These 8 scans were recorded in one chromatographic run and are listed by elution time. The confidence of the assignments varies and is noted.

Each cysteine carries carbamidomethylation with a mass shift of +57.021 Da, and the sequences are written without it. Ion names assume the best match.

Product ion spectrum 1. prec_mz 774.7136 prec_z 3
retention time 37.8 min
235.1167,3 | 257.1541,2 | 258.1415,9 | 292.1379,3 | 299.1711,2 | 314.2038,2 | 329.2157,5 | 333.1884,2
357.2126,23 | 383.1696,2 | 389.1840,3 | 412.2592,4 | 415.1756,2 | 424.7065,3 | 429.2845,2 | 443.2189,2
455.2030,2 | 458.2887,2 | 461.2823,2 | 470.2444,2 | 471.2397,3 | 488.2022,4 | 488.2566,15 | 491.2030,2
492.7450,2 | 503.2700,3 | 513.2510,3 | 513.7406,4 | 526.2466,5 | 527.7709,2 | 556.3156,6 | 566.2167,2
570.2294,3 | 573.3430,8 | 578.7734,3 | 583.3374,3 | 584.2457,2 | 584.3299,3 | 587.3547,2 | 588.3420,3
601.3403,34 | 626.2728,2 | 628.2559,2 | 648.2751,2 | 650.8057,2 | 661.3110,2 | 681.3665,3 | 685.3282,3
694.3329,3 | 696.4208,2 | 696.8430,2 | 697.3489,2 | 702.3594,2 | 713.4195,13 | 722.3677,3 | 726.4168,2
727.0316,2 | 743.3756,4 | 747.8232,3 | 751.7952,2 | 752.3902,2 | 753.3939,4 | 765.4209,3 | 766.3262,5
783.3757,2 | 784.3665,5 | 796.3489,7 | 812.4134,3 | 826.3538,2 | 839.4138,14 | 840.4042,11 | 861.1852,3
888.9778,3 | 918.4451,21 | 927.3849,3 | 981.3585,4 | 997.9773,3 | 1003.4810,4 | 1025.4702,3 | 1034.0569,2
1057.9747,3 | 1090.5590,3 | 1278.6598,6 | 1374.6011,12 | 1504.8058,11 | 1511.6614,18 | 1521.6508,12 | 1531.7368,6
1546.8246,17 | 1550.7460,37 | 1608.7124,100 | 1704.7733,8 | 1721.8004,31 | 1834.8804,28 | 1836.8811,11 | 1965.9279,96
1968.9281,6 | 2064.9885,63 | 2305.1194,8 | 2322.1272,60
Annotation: {"1608.7124": "y15", "1965.9279": "y18", "2064.9885": "y19", "2322.1272": "precursor", "601.3403": "b6", "1721.8004": "y16", "1834.8804": "y17", "357.2126": "b4", "1511.6614": "y14", "488.2566": "b5", "1374.6011": "y13", "840.4042": "y8", "258.1415": "b3", "573.3430": "a6", "1704.7733": "y16-NH3", "796.3489": "y15-NH3(2+)", "329.2157": "a4", "235.1167": "int(PH)", "292.1379": "int(PHG)", "1025.4702": "y10", "747.8232": "y14-NH3(2+)", "584.2457": "int(PHGYE)", "696.4208": "b7-H2O", "333.1884": "y3", "383.1696": "int(HSSA)", "455.2030": "int(PHGY)", "470.2444": "b5-H2O", "783.3757": "y7"}
Putative peptide: SGLVMLLPHGYEGQGPEHSSAR - 99%
Theoretical neutral mass: 2321.1223 Da
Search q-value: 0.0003
Precursor neutral mass: 2321.119 Da
Order not shown by the fragments: S1-L3, G10-E12, G13-Q14, P16-S19, S20-R22

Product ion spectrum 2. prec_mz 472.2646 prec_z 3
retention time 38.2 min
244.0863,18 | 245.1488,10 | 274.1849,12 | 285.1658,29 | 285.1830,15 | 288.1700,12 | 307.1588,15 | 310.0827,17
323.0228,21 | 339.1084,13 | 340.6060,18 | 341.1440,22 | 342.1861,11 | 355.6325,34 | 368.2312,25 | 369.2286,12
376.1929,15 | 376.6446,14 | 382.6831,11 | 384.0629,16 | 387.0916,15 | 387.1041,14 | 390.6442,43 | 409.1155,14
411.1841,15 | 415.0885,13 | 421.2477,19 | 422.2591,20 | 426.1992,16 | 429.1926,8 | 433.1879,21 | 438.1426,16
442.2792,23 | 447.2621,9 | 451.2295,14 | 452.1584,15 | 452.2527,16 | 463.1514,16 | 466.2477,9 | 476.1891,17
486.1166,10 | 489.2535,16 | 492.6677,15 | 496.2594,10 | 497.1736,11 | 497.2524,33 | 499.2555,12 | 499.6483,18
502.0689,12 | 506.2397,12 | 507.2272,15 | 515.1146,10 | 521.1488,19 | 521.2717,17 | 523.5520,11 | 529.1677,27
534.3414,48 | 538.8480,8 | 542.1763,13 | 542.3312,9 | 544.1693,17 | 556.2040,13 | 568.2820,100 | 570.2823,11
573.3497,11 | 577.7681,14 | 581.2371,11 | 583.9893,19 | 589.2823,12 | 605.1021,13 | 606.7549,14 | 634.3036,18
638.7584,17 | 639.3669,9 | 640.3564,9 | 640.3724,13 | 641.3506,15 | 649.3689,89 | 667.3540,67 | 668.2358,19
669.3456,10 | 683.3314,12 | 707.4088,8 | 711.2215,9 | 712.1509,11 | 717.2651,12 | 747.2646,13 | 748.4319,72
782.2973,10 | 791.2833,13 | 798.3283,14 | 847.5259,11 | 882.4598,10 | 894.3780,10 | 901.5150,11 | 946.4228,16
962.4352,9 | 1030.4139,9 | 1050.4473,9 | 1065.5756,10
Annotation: {"568.2820": "b6", "649.3689": "y5", "748.4319": "y6", "667.3540": "b7", "534.3414": "y4", "497.2524": "b5", "285.1658": "b3", "421.2477": "y3", "489.2535": "b10-NH3(2+)", "274.1849": "y2", "901.5150": "y8-NH3"}
Putative peptide: AGRPN[Deamidated]AVVDLFVR - 95%
Theoretical neutral mass: 1413.7728 Da
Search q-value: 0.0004
Precursor neutral mass: 1413.772 Da
Order not shown by the fragments: A1-R3, P4-N5, V12-R13

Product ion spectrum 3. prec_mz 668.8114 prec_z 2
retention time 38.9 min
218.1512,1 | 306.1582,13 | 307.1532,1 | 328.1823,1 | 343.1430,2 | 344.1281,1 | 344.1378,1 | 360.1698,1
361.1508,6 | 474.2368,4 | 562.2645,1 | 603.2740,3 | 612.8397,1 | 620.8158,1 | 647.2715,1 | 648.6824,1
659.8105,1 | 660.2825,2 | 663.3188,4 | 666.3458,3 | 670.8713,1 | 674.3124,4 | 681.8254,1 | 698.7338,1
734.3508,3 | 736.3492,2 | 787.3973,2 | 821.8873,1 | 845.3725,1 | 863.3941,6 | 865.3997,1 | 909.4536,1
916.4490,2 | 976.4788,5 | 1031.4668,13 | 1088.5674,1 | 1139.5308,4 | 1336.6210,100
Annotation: {"1336.6210": "precursor", "306.1582": "y2", "1031.4668": "b9", "863.3941": "y7", "361.1508": "b3", "976.4788": "y8", "474.2368": "b4", "1139.5308": "y9", "674.3124": "b6", "663.3188": "y5", "734.3508": "y6", "603.2740": "b5", "343.1430": "b3-H2O", "787.3973": "b7", "916.4490": "b8", "344.1281": "b3-NH3", "845.3725": "y7-H2O", "659.8105": "precursor-H2O(2+)"}
Putative peptide: QS[Dehydrated]YIEALEDMR - 85%
Theoretical neutral mass: 1335.6129 Da
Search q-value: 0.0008
Precursor neutral mass: 1335.608 Da
Order not shown by the fragments: Q1-S2, M10-R11

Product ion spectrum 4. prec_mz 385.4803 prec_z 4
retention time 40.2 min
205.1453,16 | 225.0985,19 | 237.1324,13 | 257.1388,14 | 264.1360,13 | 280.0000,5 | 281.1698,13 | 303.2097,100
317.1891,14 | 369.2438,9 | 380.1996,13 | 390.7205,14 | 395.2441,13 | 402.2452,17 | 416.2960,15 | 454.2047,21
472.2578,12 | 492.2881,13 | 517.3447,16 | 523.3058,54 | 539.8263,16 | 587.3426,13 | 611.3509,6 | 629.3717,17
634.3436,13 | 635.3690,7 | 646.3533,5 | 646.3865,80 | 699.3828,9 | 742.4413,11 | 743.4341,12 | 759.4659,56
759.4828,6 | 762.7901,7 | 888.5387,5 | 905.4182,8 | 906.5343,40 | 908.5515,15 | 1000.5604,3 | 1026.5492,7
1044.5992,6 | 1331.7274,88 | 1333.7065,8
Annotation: {"303.2097": "y2", "646.3865": "y5", "759.4659": "y6", "906.5343": "y7", "517.3447": "y4", "416.2960": "y3", "317.1891": "b6(2+)", "390.7205": "b7(2+)", "237.1324": "int(VH)", "742.4413": "y6-NH3", "1026.5492": "y8-NH3", "888.5387": "y7-H2O"}
Putative peptide: PISVVHFLETIKR - 99%
Theoretical neutral mass: 1537.8980 Da
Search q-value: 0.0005
Precursor neutral mass: 1537.892 Da
Order not shown by the fragments: P1-H6, K12-R13

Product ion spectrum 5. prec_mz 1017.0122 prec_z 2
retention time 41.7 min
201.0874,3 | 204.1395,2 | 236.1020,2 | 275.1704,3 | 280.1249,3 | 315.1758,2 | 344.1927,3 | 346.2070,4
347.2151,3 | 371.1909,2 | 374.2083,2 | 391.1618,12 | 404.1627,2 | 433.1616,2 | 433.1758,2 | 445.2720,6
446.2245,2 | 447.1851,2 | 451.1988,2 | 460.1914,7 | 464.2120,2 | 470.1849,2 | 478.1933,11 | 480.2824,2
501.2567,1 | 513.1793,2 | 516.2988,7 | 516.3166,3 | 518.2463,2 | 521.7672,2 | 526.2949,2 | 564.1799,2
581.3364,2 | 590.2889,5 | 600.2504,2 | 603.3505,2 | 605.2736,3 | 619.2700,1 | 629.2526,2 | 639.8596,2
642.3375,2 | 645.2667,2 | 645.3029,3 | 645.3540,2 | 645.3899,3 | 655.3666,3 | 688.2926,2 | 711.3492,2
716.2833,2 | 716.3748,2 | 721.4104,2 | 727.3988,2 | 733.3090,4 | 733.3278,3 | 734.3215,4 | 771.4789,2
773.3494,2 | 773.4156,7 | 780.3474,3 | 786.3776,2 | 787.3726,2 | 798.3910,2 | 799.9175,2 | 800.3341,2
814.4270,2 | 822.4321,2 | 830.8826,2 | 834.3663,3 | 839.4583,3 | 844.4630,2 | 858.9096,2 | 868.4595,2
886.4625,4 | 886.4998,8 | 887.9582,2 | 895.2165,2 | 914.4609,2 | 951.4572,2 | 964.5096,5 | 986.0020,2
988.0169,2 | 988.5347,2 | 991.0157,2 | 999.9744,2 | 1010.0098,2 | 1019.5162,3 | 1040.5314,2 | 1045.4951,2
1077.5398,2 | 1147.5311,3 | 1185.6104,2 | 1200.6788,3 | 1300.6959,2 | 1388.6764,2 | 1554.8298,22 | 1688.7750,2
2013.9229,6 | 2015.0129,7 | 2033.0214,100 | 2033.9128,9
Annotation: {"2033.0214": "precursor", "391.1618": "b3", "478.1933": "b4", "886.4998": "y9", "460.1914": "b4-H2O", "773.4156": "y8", "445.2720": "y5", "346.2070": "y4", "733.3090": "b7", "275.1704": "y3", "834.3663": "b8", "1147.5311": "b11", "516.3166": "y6", "645.3540": "y7", "1300.6959": "y13", "716.2833": "b7-NH3", "1388.6764": "b13", "642.3375": "y13-NH3(2+)", "371.1909": "int(LQQ[Deamidated])"}
Putative peptide: FDQSPSATEALLQQ[Deamidated]AVAAGK - 95%
Theoretical neutral mass: 2032.0113 Da
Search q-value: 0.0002
Precursor neutral mass: 2032.010 Da
Order not shown by the fragments: F1-Q3, P5-A7, E9-L11, A18-K20

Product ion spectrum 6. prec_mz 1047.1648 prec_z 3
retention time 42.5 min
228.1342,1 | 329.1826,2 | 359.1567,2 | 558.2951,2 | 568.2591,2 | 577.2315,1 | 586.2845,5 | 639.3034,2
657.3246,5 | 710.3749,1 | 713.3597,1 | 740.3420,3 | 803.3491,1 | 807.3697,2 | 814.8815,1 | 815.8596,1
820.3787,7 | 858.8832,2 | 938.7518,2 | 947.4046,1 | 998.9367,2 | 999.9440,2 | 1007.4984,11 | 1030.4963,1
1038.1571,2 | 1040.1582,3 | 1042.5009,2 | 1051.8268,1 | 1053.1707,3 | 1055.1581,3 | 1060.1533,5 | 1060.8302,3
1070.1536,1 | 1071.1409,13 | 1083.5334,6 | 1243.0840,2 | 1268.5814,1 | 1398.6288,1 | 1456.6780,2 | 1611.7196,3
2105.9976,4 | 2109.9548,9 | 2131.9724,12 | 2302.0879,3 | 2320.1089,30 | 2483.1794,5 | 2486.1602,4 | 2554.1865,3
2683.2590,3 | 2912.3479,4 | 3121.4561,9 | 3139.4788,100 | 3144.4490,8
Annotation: {"3139.4788": "precursor", "2320.1089": "y23", "1007.4984": "y9", "2109.9548": "y21", "820.3787": "b7", "2483.1794": "y24", "586.2845": "b5", "657.3246": "b6", "2912.3479": "y28", "1611.7196": "y15-NH3", "2554.1865": "y25", "740.3420": "y6", "2302.0879": "y23-H2O", "2683.2590": "y26", "1456.6780": "y28(2+)", "998.9367": "y20(2+)", "639.3034": "b6-H2O", "359.1567": "int(TQE)", "329.1826": "b3", "1268.5814": "y25-H2O(2+)", "803.3491": "b7-NH3", "228.1342": "b2", "814.8815": "y15(2+)"}
Putative peptide: NLTQEAYPILGGNAS[Dehydrated]P[Oxidation]SNSGYPAVYDVMGR - 35%
Precursor neutral mass: 3138.473 Da

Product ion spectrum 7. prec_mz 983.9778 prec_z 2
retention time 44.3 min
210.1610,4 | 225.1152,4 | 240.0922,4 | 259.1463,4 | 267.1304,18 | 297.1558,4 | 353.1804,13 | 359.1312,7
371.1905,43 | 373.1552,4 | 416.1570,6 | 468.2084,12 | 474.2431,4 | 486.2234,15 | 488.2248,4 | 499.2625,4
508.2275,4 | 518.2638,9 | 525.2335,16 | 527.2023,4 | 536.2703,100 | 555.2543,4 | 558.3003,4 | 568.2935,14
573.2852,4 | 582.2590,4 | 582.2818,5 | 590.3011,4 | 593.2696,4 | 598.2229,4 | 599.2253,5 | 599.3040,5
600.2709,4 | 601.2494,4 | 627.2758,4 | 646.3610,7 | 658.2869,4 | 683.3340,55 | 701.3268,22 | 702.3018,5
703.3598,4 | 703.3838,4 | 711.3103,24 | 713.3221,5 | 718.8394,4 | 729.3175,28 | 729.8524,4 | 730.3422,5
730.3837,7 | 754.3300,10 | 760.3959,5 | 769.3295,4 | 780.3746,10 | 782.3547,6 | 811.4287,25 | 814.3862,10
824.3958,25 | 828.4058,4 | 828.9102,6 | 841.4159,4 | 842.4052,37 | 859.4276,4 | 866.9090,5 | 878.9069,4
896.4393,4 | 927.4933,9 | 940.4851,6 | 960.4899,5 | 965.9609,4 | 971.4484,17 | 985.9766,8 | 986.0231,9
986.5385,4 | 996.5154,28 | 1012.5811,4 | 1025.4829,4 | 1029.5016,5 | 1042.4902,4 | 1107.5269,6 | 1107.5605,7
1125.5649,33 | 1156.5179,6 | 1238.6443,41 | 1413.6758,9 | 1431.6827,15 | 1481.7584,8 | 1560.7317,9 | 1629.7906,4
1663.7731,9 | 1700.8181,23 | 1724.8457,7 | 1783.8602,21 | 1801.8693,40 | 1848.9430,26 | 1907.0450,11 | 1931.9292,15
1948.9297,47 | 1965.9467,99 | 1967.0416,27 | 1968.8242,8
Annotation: {"536.2703": "y5", "683.3340": "y6", "371.1905": "b4", "1238.6443": "y11", "1801.8693": "b17", "842.4052": "b8", "1125.5649": "y10", "729.3175": "b7", "996.5154": "y9", "811.4287": "y7", "824.3958": "b8-H2O", "711.3103": "b7-H2O", "1700.8181": "b16", "701.3268": "a7", "1783.8602": "b17-H2O", "267.1304": "y2", "971.4484": "b9", "525.2335": "b6-H2O", "1431.6827": "b13", "486.2234": "b5", "353.1804": "b4-H2O", "468.2084": "b5-H2O", "518.2638": "y5-H2O", "1413.6758": "b13-H2O", "1481.7584": "y13", "1724.8457": "y16", "1107.5605": "y10-H2O", "416.1570": "int(GDGW)", "1156.5179": "b11", "1042.4902": "b10", "1629.7906": "b15"}
Putative peptide: ELAGDGWLEANKFPTATF - 99%
Theoretical neutral mass: 1965.9472 Da
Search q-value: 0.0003
Precursor neutral mass: 1965.941 Da
Order not shown by the fragments: E1-L2, A3-G4, G6-W7, P14-T15

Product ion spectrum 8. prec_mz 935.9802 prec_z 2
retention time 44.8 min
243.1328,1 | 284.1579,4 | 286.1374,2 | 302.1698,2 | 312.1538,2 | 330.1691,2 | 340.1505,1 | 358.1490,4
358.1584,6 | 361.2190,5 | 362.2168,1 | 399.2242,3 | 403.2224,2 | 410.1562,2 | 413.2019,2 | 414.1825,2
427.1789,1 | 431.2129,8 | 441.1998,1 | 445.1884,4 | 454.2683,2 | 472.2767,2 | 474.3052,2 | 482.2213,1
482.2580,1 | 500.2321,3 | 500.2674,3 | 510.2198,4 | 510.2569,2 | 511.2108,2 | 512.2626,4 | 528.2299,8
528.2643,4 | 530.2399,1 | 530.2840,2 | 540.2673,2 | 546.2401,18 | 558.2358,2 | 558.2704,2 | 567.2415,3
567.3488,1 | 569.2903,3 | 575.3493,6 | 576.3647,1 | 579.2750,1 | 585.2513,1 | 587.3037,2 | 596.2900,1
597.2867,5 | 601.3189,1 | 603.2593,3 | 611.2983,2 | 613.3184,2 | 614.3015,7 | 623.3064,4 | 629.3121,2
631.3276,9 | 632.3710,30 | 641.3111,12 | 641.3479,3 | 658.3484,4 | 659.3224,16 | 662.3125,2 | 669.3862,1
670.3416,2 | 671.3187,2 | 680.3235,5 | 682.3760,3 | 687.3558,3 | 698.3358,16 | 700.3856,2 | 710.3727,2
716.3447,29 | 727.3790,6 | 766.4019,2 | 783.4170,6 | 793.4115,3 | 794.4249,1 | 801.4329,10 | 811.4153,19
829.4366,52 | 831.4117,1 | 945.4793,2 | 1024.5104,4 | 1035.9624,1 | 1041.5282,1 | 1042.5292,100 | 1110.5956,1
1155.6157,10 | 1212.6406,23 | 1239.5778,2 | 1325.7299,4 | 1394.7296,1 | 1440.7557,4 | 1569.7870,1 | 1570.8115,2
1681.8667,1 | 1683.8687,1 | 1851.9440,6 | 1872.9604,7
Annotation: {"716.3447": "b8", "698.3358": "b8-H2O", "1440.7557": "y14", "569.2903": "y11-NH3(2+)", "540.2673": "b6-H2O", "558.2704": "b6", "629.3121": "b7", "611.2983": "b7-H2O"}
Putative peptide: AMGAVQASPELVALGQDGR via the M+1 peak - 30%
Precursor neutral mass: 1869.946 Da (M+1 peak)

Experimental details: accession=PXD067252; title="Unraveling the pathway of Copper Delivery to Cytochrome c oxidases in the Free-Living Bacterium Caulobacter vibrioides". This sample is of Caulobacter vibrioides NA1000 origin. Sample details: strain: NA1000; material: whole cells. Enzymatic digestion was performed using trypsin. Run on timsTOF Pro.